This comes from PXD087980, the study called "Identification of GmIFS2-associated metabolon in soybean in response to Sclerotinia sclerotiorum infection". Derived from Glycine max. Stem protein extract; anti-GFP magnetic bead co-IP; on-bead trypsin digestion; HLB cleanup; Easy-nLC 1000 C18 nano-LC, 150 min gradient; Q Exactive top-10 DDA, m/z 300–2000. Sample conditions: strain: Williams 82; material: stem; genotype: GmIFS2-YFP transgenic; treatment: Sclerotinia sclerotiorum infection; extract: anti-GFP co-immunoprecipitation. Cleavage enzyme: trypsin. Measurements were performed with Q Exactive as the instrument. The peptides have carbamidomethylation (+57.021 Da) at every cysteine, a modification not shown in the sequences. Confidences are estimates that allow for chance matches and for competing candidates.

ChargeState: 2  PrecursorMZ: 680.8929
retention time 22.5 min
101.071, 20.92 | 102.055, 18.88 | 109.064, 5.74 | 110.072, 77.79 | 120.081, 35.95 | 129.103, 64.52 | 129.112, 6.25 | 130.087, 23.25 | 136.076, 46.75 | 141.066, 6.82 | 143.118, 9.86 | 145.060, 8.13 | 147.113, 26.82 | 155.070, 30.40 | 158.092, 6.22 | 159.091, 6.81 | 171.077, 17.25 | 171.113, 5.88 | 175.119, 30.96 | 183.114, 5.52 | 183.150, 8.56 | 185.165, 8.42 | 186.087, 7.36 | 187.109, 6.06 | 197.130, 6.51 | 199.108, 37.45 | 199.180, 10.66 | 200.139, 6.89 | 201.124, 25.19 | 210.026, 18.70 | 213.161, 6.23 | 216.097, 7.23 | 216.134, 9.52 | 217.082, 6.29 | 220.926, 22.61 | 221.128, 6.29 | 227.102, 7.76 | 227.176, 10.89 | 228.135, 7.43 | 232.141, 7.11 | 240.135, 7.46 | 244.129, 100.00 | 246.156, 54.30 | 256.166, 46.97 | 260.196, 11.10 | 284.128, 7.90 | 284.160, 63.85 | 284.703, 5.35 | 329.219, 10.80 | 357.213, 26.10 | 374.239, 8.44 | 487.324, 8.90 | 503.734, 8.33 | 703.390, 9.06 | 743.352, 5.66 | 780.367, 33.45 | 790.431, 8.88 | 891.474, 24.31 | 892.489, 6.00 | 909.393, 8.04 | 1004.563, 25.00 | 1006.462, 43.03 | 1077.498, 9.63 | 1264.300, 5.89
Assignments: 129.103 is y1-H2O, 130.087 is y1-NH3, 145.060 is b2, 147.113 is y1, 216.134 is a3, 244.129 is b3, 260.196 is y2, 329.219 is a4, 357.213 is b4, 374.239 is y3, 487.324 is y4, 790.431 is y7, 891.474 is y8, 1004.563 is y9
ID: SGVILTSTDLNIK
Certainty: 0.99
Mods: none
Chemical formula: C59H105N15O21
Theoretical neutral mass: 1359.7609 Da
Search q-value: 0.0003
Residues whose order the peaks leave open: S1-G2, S7-D9